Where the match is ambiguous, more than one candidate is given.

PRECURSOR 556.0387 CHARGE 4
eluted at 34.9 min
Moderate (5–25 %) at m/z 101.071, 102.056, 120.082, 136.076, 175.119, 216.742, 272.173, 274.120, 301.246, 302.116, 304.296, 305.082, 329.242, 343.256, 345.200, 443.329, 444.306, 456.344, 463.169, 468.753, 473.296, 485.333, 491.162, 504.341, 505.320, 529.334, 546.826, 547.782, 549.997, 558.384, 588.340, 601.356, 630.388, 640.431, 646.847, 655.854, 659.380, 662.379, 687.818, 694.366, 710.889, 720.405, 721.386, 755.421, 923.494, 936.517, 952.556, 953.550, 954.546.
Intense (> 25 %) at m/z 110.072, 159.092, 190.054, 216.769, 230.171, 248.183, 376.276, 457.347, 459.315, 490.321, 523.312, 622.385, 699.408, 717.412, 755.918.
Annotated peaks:
101.071 → imm. Q
110.072 → imm. H
159.092 → imm. W
230.171 → whole tag
343.256 → b1
376.276 → y1
473.296 → y2-17
490.321 → y2
529.334 → b2
601.356 → y3-17
630.388 → b3
687.818 → y9-17(2+)
699.408 → b4-18
717.412 → b4
Call: [TMT6plex]-LWTSLQTHC[Carbamidomethyl]C[Carbamidomethyl]SQNK[TMT6plex]
Assignment confidence: 0.90
Other candidates: none close
Mass error: +3.2 ppm
Share of listed intensity explained: 36%
Bonds covered: 6 of 13
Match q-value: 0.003
Precursor neutral mass: 2220.126 Da

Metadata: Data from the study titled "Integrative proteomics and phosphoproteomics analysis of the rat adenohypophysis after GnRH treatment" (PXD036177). Sample from Rattus norvegicus. The sample: material: adenohypophysis; multiplexed conditions: negative control and GnRH (gonadorelin) treated. The protein sample was treated with trypsin for digestion. Note that the data were acquired on Q Exactive HF with HCD fragmentation.